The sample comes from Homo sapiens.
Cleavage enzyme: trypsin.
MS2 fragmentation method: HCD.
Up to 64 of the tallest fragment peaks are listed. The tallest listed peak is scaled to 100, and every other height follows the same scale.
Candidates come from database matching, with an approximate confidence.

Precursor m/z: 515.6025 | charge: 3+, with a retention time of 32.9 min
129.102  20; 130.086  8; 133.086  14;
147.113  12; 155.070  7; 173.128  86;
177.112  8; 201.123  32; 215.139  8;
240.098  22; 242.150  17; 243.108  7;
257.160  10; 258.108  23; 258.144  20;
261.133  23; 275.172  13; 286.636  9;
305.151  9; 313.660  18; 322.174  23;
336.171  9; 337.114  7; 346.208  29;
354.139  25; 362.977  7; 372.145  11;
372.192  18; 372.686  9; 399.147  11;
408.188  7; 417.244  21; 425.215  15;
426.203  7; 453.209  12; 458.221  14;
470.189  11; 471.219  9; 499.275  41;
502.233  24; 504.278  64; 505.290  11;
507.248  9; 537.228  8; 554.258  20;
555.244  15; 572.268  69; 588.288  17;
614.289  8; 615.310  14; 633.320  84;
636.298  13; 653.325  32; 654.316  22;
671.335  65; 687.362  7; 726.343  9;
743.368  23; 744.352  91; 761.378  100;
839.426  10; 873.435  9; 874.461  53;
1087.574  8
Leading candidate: TVEQNVLQQ(deam)SAAQK
Confidence: 99%
Monoisotopic mass: 1543.7842 Da
Explained intensity: 70%
Bonds covered: 11 of 13
Fragment ions: 761.378 (y7) | 744.352 (y7-NH3) | 173.128 (a2) | 633.320 (y6) | 572.268 (b5) | 671.335 (b6) | 504.278 (y5) | 874.461 (y8) | 201.123 (b2) | 653.325 (b6-H2O) | 346.208 (y3) | 258.108 (internal EQ) | 743.368 (y7-H2O) | 240.098 (internal EQ-H2O) | 417.244 (y4) | 258.144 (y2-NH3) | 554.258 (b5-H2O) | 129.102 (y1-H2O) | 372.192 (y7-H2O^2) | 242.150 (internal LQ) | 555.244 (b5-NH3) | 458.221 (b4) | 615.310 (y6-H2O) | 275.172 (y2) | 147.113 (y1) | 257.160 (y2-H2O) | 471.219 (internal VEQN) | 1087.574 (y10) | 130.086 (y1-NH3) | 243.108 (internal QN)